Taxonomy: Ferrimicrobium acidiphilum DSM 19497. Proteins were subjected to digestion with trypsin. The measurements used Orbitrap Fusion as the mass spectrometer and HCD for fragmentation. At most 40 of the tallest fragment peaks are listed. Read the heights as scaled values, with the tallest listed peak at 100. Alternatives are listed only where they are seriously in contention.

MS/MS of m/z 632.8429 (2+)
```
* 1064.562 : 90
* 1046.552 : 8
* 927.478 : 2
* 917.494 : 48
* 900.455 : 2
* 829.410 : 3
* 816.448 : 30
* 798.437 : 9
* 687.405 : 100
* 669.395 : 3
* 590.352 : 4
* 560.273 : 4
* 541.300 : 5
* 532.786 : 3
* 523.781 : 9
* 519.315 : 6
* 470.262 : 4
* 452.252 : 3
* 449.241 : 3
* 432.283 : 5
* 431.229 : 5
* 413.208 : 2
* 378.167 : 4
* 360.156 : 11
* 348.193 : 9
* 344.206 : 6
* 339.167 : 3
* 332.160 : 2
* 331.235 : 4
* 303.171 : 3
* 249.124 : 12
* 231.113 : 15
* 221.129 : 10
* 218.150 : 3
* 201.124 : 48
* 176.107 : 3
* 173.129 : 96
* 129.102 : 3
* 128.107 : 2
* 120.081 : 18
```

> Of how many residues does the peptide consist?
Peptide length = 12 residues.

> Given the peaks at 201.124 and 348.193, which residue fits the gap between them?
The step is 147.069; phenylalanine (F) has residue mass 147.068 and matches it.

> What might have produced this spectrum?
TVFTEPASTLAK (very strong, 99%)

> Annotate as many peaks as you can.
120.081 is imm(F); 129.102 is y(1)-H2O; 173.129 is a(2); 201.124 is b(2); 218.150 is y(2); 221.129 is int. FT-CO; 231.113 is int. FT-H2O; 249.124 is int. FT; 331.235 is y(3); 344.206 is y(7)++; 348.193 is b(3); 360.156 is int. FTE-H2O; 378.167 is int. FTE; 431.229 is b(4)-H2O; 432.283 is y(4); 449.241 is b(4); 470.262 is int. PASTL; 519.315 is y(5); 523.781 is y(10)-H2O++; 532.786 is y(10)++; 541.300 is int. PASTLA; 560.273 is b(5)-H2O; 590.352 is y(6); 669.395 is y(7)-H2O; 687.405 is y(7); 798.437 is y(8)-H2O; 816.448 is y(8); 917.494 is y(9); 1046.552 is y(10)-H2O; 1064.562 is y(10)

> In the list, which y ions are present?
y2, y3, y4, y5, y6, y7, y8, y9 and y10.

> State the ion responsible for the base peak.
mz=687.405; ion=y(7); description=the last 7 residues (PASTLAK), charge 1+

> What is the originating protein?
Leucine-binding protein domain-containing protein (FEAC_21700, A0A0D8FSZ8), residues 421 to 432.